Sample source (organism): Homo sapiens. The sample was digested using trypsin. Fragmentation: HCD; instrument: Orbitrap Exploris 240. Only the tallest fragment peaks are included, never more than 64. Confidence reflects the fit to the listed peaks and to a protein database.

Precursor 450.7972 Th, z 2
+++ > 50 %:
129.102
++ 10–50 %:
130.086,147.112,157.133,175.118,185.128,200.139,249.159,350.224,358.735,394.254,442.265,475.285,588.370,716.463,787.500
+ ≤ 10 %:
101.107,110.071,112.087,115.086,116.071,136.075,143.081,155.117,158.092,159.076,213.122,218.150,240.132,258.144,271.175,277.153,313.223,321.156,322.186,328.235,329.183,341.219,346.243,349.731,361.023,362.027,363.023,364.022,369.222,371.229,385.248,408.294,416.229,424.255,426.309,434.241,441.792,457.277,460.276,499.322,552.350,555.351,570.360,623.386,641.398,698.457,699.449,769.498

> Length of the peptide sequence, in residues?
Its length is 8 residues.

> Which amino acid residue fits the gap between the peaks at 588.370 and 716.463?
Difference 128.093, in line with lysine (K) (residue mass 128.095).

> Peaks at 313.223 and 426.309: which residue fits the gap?
That is a gap of 113.086, so it matches leucine or isoleucine (L/I) (residue mass 113.084).

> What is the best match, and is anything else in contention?
1. IAKLEKAK | 0.99

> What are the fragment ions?
y1-H2O+ at 129.102, y5+ at 588.370, y7+ at 787.500, y6+ at 716.463, a2+ at 157.133, y7++ at 394.254, y2-H2O+ at 200.139, y6++ at 358.735, b2+ at 185.128, y4+ at 475.285, y6-NH3++ at 350.224, y1-NH3+ at 130.086, y1+ at 147.112, int. AKLE at 442.265, y3+ at 346.243, y5-H2O+ at 570.360, y2+ at 218.150, y6-H2O++ at 349.731, int. EK-H2O at 240.132, b4+ at 426.309, y7-H2O++ at 385.248, b3+ at 313.223, int. KLEK at 499.322, y4-H2O+ at 457.277, int. KLE at 371.229, p-H2O++ at 441.792, y3-H2O+ at 328.235, int. EKA at 329.183, b5+ at 555.351, imm K at 101.107, int. EK at 258.144, y6-H2O+ at 698.457, b4-H2O+ at 408.294

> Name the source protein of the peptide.
Large ribosomal subunit protein eL8 (RPL7A, P62424), residues 250 to 257.

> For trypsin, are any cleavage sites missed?
The count is 2, after K3 and K6.

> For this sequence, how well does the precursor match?
Theoretical m/z = 450.7975, thus error = -0.6 ppm.